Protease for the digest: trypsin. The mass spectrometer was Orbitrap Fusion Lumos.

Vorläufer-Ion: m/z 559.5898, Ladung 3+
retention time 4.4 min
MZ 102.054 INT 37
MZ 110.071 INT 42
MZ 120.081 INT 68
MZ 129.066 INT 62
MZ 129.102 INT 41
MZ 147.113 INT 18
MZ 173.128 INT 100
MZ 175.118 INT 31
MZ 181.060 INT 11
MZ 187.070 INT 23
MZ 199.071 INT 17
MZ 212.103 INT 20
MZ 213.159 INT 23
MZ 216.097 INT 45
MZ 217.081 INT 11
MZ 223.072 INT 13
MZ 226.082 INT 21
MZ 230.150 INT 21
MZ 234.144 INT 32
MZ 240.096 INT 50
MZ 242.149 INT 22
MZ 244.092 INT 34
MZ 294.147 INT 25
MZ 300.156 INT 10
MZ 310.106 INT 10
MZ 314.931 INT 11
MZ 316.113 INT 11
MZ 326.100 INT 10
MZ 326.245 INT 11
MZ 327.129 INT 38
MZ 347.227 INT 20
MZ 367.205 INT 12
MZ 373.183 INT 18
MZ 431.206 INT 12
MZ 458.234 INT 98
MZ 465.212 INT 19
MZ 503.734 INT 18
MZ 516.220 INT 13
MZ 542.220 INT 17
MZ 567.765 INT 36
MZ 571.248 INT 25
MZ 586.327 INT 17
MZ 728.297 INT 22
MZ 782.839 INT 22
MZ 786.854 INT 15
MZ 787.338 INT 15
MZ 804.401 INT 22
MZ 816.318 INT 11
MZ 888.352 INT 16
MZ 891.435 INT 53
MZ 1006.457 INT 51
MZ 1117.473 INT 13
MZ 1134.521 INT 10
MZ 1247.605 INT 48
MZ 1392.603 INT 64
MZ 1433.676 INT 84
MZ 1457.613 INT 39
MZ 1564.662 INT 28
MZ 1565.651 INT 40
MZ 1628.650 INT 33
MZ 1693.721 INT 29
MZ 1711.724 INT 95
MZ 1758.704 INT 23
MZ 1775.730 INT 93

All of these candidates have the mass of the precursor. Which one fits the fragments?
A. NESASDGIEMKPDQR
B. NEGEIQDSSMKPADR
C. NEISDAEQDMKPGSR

B, which is NEGEIQDSSMKPADR. Per candidate, the matched b and y ions number 3 for A, 12 for B and 3 for C.

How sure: 99%
Matched peaks: 102.054 Imm-E, 175.118 y1, 216.097 a2, 226.082 b2-H2O, 244.092 b2, 300.156 GEI internal, 316.113 EGE internal, 458.234 y4, 503.734 y9^2+, 567.765 y10^2+, 586.327 y5, 804.401 y7, 891.435 y8, 1006.457 y9, 1134.521 y10, 1247.605 y11, 1433.676 y13